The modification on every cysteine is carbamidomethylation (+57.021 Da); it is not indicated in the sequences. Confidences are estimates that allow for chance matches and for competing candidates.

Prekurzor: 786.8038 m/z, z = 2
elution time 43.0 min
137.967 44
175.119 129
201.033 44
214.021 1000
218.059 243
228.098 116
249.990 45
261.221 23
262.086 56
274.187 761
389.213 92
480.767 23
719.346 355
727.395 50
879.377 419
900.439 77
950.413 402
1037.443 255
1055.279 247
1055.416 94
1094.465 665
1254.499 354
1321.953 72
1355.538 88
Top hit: GCTCGSACGSWDVR, probability 0.99
PTMs: only the fixed ones
Formula: C60H93N21O23S3
Theoretical neutral mass: 1571.5915 Da
Precursor error: +1.0 ppm
Explained intensity: 68%
Cleavages seen: 10 of 13
Species: Homo sapiens
Neutral mass: 1571.593 Da
Termini: one end was not made by the enzyme
Ion assignments:
| m/z | ion |
|---|---|
| 274.187 | y2 |
| 1094.465 | y10 |
| 879.377 | y7 |
| 950.413 | y8 |
| 719.346 | y6 |
| 1254.499 | y11 |
| 1037.443 | y9 |
| 218.059 | b2 |
| 175.119 | y1 |
| 389.213 | y3 |
| 1355.538 | y12 |
| 262.086 | int CT |

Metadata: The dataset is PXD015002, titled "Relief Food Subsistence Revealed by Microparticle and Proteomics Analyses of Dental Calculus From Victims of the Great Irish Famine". Material from Homo sapiens was analysed. Digestion of the proteins employed trypsin. Measurements were performed with Q Exactive as the instrument.